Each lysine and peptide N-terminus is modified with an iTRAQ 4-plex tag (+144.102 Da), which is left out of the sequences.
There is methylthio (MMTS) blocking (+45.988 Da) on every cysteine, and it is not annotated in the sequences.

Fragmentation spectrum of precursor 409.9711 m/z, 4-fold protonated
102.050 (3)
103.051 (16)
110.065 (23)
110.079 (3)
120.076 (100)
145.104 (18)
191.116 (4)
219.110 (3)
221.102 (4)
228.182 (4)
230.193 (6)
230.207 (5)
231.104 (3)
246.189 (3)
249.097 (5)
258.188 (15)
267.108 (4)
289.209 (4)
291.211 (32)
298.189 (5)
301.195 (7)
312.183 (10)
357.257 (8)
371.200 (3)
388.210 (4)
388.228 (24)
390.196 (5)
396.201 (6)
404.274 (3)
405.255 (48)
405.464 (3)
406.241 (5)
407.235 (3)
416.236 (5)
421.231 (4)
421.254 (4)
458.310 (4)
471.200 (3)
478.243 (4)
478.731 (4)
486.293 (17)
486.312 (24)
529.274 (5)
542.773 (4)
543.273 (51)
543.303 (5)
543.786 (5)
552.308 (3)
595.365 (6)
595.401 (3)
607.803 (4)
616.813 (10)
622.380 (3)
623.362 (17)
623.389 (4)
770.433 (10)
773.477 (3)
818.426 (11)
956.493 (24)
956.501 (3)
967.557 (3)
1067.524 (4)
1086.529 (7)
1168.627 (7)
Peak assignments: 543.273 is b8++, 405.255 is y2, 291.211 is y1, 388.228 is y2-NH3, 486.312 is b3, 956.493 is b7, 623.362 is b4, 312.183 is b4++, 616.813 is b9++, 770.433 is b5, 357.257 is b2, 595.365 is a4, 390.196 is y5-NH3++, 249.097 is internal EH-H2O, 458.310 is a3, 191.116 is internal FA-CO, 1067.524 is b8-H2O, 421.231 is b6++, 607.803 is b9-H2O++, 267.108 is internal EH, 405.464 is precursor-H2O++++, 219.110 is internal FA, 471.200 is internal HFAD
Candidates:
* LVEHFADEFNK, probability 0.99
Modified residues: only the fixed ones | Molecular formula: C70[13C]6H113N17[15N]2O21 | Monoisotopic mass: 1635.8500 Da | Error: +3.2 ppm | Share of listed intensity explained: 47% | Bond coverage: 9 of 10 | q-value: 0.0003 | Residues whose order the peaks leave open: L1-V2

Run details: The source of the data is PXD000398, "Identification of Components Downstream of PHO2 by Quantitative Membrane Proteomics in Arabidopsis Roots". This one is from Arabidopsis thaliana. Sample details: material: root; fraction: SCX fraction 48. Proteolysis was carried out with trypsin. For these measurements the instrument was TripleTOF 5600.